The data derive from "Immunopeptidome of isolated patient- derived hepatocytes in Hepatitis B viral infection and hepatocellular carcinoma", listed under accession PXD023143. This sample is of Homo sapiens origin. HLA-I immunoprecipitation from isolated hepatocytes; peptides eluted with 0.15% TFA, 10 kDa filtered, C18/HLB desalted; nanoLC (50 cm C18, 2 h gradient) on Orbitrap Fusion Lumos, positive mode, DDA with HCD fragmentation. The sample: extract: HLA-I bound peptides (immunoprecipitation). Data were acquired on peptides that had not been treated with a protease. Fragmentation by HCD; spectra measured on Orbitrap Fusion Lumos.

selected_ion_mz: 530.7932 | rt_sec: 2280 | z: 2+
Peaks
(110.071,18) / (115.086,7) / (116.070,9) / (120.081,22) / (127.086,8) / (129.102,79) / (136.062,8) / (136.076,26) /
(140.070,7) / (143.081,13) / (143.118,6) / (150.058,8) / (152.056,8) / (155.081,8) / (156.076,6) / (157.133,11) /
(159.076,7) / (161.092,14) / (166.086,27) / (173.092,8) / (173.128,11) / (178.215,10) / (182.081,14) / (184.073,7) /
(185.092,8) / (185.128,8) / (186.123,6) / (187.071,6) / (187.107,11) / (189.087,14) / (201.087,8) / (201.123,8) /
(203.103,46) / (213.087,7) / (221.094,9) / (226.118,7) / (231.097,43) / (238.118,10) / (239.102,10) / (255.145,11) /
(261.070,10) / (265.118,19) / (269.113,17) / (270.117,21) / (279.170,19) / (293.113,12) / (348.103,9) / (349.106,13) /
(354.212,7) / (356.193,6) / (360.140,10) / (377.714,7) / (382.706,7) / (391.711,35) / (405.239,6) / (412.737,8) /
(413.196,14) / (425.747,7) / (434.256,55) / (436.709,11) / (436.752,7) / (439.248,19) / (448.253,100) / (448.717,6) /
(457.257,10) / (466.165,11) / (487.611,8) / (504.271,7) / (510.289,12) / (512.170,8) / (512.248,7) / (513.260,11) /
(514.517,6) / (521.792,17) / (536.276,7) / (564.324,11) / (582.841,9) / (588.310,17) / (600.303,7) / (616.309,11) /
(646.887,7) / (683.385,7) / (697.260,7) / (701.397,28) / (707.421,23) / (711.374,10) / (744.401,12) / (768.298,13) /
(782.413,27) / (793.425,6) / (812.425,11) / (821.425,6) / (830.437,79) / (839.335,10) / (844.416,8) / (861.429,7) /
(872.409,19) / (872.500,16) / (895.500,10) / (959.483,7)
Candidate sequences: {"STKKHEALF": 0.99}
Mods: none
Elemental formula: C48H77N13O14
Precursor mass error: +0.5 ppm
Matched intensity: 28%
Measured neutral mass: 1059.572 Da
Order not fixed by the main ion series: S1-T2, H5-E6
Explained peaks: 110.071 [immonium H] | 120.081 [immonium F] | 161.092 [a2] | 166.086 [y1] | 189.087 [b2] | 279.170 [y2] | 356.193 [b6++] | 382.706 [b7-H2O++] | 391.711 [b7++] | 436.752 [y7++] | 439.248 [b8-H2O++] | 448.253 [b8++] | 521.792 [parent-H2O++] | 564.324 [b5-H2O] | 616.309 [y5] | 683.385 [a6] | 711.374 [b6] | 744.401 [y6] | 782.413 [b7] | 872.500 [y7] | 895.500 [b8]